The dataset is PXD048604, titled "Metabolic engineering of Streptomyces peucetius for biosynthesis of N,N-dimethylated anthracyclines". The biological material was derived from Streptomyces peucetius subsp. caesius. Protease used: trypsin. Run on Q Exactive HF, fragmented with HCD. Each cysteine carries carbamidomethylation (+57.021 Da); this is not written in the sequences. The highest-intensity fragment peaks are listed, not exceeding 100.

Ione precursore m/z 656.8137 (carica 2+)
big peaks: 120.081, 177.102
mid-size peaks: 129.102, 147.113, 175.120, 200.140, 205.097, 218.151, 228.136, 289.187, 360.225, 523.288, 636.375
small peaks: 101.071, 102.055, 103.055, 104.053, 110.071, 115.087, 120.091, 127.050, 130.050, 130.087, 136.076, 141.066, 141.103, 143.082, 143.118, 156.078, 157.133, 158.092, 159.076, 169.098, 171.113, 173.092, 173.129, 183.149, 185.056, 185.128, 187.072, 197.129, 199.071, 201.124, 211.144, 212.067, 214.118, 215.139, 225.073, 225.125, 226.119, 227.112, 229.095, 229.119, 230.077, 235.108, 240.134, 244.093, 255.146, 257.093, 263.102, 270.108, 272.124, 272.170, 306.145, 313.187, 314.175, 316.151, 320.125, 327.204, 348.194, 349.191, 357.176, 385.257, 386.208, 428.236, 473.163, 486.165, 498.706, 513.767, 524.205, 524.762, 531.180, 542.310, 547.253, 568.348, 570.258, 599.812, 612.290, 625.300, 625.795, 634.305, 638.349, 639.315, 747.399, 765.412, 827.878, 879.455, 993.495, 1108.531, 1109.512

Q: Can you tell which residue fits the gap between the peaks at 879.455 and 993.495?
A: Gap 114.040: asparagine (N), residue mass 114.043.

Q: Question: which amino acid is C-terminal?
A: K (lysine).

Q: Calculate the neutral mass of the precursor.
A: 1311.613 Da, obtained as 2 × (m/z − 1.00728).

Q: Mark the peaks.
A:
  102.055 immonium E
  115.087 AA-CO internal
  120.081 immonium F
  129.102 y1-H2O
  130.087 y1-NH3
  136.076 immonium Y
  143.082 AA internal
  147.113 y1
  177.102 a2
  200.140 y2-H2O
  201.124 y2-NH3
  205.097 b2
  214.118 AAA internal
  218.151 y2
  229.095 NN internal
  230.077 DN internal
  235.108 YA internal
  244.093 NE internal
  263.102 FD internal
  289.187 y3
  306.145 YAA internal
  320.125 b3
  348.194 LYA internal
  357.176 NEL internal
  360.225 y4
  473.163 DNNE internal
  523.288 y5
  531.180 b5-NH3
  636.375 y6
  747.399 y7-H2O
  765.412 y7
  879.455 y8
  993.495 y9
  1108.531 y10

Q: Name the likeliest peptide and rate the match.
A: GFDNNELYAAAK
How sure: 99%

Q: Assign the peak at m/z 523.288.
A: The peak at m/z 523.288 is y5: the last 5 residues (YAAAK), charge 1+.

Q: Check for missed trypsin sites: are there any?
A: Missed cleavages: none.

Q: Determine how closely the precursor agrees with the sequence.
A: The error is +2.5 ppm, given a calculated m/z of 656.8120.